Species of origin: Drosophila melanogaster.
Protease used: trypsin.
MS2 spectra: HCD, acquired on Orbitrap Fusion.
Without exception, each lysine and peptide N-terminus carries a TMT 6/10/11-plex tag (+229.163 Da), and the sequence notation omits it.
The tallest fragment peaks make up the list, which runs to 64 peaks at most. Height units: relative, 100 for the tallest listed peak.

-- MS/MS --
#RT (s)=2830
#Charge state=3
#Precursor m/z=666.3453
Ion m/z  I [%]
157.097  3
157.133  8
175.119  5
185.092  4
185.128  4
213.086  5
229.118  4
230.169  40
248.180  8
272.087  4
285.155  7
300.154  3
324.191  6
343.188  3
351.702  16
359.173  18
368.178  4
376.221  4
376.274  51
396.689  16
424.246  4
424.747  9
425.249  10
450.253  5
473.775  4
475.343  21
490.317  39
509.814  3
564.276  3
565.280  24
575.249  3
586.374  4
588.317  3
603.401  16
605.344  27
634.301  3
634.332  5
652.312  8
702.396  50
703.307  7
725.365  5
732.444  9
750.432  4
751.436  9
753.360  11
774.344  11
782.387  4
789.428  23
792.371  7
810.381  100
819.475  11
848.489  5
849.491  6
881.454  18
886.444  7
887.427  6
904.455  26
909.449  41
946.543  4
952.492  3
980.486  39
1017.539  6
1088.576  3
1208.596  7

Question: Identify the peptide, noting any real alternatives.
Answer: GYDSTGVAIDSPDNK, high, 99%

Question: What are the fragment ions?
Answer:
376.274 → y1
490.317 → y2
605.344 → y3
702.396 → y4
351.702 → y4(2+)
789.428 → y5
904.455 → y6
1017.539 → y7
1088.576 → y8
450.253 → b2
565.280 → b3
652.312 → b4
753.360 → b5
810.381 → b6
909.449 → b7
980.486 → b8
1208.596 → b10
588.317 → y3-17
343.188 → y4-17(2+)
886.444 → y6-18
887.427 → y6-17
634.301 → b4-18
792.371 → b6-18
725.365 → a5
782.387 → a6
881.454 → a7
952.492 → a8
157.097 → internal-GV
157.133 → internal-AI-28
185.092 → internal-SP
185.128 → internal-AI
213.086 → internal-PD
229.118 → internal-ID
300.154 → internal-AID
230.169 → whole tag